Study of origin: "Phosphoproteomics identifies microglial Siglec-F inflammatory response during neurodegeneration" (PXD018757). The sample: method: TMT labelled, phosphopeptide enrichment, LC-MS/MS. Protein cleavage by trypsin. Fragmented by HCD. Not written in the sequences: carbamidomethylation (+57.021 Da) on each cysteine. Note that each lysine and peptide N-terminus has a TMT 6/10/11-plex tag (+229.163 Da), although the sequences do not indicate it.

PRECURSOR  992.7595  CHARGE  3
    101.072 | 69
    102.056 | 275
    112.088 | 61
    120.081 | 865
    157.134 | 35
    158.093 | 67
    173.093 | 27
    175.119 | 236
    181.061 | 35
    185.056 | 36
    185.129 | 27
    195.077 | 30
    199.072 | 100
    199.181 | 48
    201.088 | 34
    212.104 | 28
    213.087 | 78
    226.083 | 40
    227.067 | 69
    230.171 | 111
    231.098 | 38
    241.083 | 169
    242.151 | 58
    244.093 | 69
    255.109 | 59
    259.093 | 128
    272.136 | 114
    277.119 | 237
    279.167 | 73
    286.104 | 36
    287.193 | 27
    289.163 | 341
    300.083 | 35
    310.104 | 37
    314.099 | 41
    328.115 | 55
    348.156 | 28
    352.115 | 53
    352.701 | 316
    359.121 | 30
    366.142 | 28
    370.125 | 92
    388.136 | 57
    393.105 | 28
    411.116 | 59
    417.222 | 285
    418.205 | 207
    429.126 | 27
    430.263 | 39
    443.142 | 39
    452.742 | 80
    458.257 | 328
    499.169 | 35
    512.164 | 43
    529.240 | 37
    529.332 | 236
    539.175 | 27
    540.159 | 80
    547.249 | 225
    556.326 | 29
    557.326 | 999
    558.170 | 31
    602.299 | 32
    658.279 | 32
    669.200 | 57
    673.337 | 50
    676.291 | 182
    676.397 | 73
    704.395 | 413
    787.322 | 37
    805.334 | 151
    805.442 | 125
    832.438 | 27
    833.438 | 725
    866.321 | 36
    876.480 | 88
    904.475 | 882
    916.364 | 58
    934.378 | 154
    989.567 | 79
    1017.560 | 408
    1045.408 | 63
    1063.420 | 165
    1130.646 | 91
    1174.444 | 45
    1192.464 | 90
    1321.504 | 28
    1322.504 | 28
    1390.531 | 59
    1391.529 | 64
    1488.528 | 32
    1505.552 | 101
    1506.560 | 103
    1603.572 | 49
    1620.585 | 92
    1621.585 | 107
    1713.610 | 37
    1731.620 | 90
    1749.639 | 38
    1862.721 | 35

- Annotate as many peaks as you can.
  101.072 = immonium Q, 102.056 = immonium E, 112.088 = immonium R-NH3, 120.081 = immonium F, 157.134 = internal AL-CO, 158.093 = y1-NH3, 173.093 = internal EA-CO, 175.119 = y1, 185.129 = internal AL, 201.088 = internal EA, 230.171 = tag ion, 231.098 = internal EE-CO, 241.083 = internal EE-H2O, 242.151 = internal IQ, 244.093 = internal QD, 259.093 = internal EE, 272.136 = y2-NH3, 277.119 = internal FE, 287.193 = b1, 289.163 = y2, 348.156 = internal FEA, 359.121 = internal QDD, 370.125 = internal EEE-H2O, 388.136 = internal EEE, 418.205 = y3, 430.263 = a3, 458.257 = b3, 529.240 = y4-H2O, 529.332 = a4, 547.249 = y4, 557.326 = b4, 658.279 = y5-H2O, 676.291 = y5, 676.397 = a5, 704.395 = b5, 787.322 = y6-H2O, 805.334 = y6, 805.442 = a6, 833.438 = b6, 876.480 = a7, 904.475 = b7, 916.364 = y7-H2O, 934.378 = y7, 989.567 = a8, 1017.560 = b8, 1045.408 = y8-H2O, 1063.420 = y8, 1130.646 = b9, 1174.444 = y9-H2O, 1192.464 = y9, 1321.504 = y10, 1322.504 = y10 isotope, 1390.531 = y11-H3PO4, 1391.529 = y11-H3PO4 isotope, 1505.552 = y12-H3PO4, 1506.560 = y12-H3PO4 isotope, 1620.585 = y13-H3PO4, 1621.585 = y13-H3PO4 isotope

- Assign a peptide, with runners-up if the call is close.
  GGNVFEALIQDDS(+79.97)EEEEEEEENR
Reliability: 0.99

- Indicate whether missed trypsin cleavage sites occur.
  No site was missed.

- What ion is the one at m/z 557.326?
  The annotation at m/z 557.326 is b4, which stands for the first 4 residues (GGNV), charge 1+.

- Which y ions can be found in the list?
  y1, y2, y3, y4, y5, y6, y7, y8, y9 and y10.